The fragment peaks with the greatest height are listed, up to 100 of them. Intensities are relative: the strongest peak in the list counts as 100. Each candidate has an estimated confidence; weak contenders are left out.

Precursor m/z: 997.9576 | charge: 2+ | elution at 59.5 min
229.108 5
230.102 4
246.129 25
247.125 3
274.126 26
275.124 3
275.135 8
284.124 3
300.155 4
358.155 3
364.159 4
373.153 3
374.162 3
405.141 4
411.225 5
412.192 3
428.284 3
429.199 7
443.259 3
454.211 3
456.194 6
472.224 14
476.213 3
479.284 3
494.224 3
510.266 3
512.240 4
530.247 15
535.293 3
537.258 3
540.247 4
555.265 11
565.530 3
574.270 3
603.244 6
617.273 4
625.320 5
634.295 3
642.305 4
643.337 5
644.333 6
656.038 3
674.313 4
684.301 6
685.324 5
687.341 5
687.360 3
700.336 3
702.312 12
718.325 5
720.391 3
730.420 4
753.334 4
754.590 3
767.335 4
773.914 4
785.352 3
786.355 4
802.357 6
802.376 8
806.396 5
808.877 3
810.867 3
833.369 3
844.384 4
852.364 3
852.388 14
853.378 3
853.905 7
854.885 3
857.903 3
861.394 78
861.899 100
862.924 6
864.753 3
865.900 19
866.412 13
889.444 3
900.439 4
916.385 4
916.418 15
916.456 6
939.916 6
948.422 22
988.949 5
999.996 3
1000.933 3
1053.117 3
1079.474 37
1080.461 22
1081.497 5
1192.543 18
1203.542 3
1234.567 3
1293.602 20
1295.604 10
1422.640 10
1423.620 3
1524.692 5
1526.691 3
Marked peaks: y3 +YTK = 411.225, y5 +EF = 687.341, y6 +D = 802.357, y7 +N = 916.418, y8 +Y = 1079.474, y8(2+) = 540.247, y9 +I = 1192.543, y10 +T = 1293.602, y11 +E = 1422.640, y14(2+) +PTT = 861.394, y15(2+) +C[Propionamide] = 948.422, b2 +VC[Propionamide] = 274.126, b4 +PT = 472.224, b6 +TE = 702.312, b8 +TI = 916.456, y12-H2O(2+) = 753.334, y14-H2O(2+) = 852.388, y15-NH3(2+) = 939.916, b4-H2O = 454.211, b5-H2O = 555.265, b6-H2O = 684.301, b7-H2O = 785.352, a2 = 246.129, p-H2O(2+) = 988.949, internal PTT = 300.155, internal C[Propionamide]PT = 373.153, internal PTTE = 429.199, internal PTTET = 530.247, y14(2+) iso1 = 861.899
Call: VC[Propionamide]PTTETIYNDEFYTK
Match confidence: 99%
Alternative assignments: nothing close
PTMs: propionamide on C2
Calculated monoisotopic mass: 1993.8979 Da
Precursor mass error: +1.4 ppm
Cleavages seen: 11 of 15
From protein: Ubiquitin-like modifier-activating enzyme 6 (UBA6, A0AVT1)
Protein positions: 545-560
Precursor neutral mass: 1993.901 Da

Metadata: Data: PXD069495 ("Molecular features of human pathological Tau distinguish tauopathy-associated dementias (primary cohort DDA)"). Sample from Homo sapiens. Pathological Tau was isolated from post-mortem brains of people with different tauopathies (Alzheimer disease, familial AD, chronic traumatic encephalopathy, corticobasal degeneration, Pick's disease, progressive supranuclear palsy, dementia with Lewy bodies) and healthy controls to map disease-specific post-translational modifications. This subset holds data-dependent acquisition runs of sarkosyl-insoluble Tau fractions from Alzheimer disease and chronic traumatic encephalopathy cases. Sample details: material: cerebral cortex; clinical group: Alzheimer disease; extract: sarkosyl-insoluble fraction. Peptides were generated by digestion with trypsin. Instrument: timsTOF Pro.